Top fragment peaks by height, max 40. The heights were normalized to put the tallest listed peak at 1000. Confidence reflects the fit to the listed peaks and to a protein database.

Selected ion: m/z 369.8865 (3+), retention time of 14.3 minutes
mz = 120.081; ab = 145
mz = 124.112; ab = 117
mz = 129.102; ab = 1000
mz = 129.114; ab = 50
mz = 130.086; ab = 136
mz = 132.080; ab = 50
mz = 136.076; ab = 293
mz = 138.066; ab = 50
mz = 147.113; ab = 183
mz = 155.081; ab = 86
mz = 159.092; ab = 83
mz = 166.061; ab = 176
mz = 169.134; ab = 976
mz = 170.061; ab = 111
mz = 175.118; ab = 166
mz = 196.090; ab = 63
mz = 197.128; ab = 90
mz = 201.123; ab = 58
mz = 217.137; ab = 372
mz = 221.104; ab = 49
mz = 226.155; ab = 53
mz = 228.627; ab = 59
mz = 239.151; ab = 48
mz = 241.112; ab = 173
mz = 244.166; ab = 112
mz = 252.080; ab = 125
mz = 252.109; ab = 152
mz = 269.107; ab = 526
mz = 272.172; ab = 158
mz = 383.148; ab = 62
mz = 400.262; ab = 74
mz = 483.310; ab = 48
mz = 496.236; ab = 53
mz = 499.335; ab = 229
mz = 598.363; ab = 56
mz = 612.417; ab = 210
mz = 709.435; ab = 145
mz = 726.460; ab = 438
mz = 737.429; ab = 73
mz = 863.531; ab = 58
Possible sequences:
1. LMHNLVRPK, 0.99
PTMs: none; Formula: C49H86N16O11S; Monoisotopic mass: 1106.6383 Da; Error: -0.5 ppm; Intensity explained: 45%; Backbone bonds with an ion: 7 of 8; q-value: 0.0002
Fragment matches:
129.102	y1-H2O
726.460	y6
217.137	a2
499.335	y4
612.417	y5
147.113	y1
709.435	y6-NH3
130.086	y1-NH3
244.166	y2
400.262	y3
383.148	MHN internal
863.531	y7
226.155	y2-H2O
496.236	b4
129.114	immonium R

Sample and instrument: Enzymatic digestion was performed using trypsin. Fragmentation: HCD; instrument: Q Exactive HF.